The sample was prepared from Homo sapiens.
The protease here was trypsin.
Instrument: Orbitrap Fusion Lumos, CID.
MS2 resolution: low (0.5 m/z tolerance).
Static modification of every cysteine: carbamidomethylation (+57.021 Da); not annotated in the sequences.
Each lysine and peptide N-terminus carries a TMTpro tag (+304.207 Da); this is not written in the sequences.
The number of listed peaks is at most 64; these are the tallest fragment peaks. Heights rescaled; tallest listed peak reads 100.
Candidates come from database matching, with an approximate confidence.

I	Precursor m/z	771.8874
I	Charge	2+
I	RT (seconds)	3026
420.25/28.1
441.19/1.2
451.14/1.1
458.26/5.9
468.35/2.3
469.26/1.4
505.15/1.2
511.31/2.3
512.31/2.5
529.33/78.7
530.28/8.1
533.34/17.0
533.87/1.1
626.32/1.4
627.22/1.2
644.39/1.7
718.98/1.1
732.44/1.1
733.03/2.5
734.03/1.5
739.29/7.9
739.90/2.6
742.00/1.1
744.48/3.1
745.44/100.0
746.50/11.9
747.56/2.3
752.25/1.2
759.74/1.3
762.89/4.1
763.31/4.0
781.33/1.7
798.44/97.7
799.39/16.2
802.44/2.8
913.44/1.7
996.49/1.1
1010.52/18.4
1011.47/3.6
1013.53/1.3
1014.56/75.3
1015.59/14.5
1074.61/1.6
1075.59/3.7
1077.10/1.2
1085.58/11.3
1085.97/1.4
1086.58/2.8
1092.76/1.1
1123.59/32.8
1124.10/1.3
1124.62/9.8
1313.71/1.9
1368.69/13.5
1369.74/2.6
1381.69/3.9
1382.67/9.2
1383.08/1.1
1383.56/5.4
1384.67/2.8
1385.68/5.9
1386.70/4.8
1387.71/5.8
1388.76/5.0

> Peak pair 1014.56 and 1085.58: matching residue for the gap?
It works out to 71.02, which fits alanine (A) (residue mass 71.04).

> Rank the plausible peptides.
DLPDGPDAPADR (prob. 99%)

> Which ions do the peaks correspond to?
b1 at 420.25, y4 at 458.26, y5-H2O at 511.31, y5-NH3 at 512.31, y5 at 529.33, y5 isotope at 530.28, b2 at 533.34, b4 at 745.44, b4 isotope at 746.50, precursor-H2O++ at 762.89, y8 at 798.44, y8 isotope at 799.39, b5 at 802.44, y10 at 1010.52, y10 isotope at 1011.47, b7 at 1014.56, b7 isotope at 1015.59, b8 at 1085.58, y11 at 1123.59, b11 at 1368.69, b11 isotope at 1369.74

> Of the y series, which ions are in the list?
y4, y5, y8, y10 and y11.

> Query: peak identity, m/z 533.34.
The signal at m/z 533.34 is annotated b2: the first 2 residues (DL), charge 1+.

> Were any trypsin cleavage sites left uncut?
No site was missed.

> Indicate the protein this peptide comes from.
Synaptosomal-associated protein 29 (SNAP29, O95721), residues 30 to 41.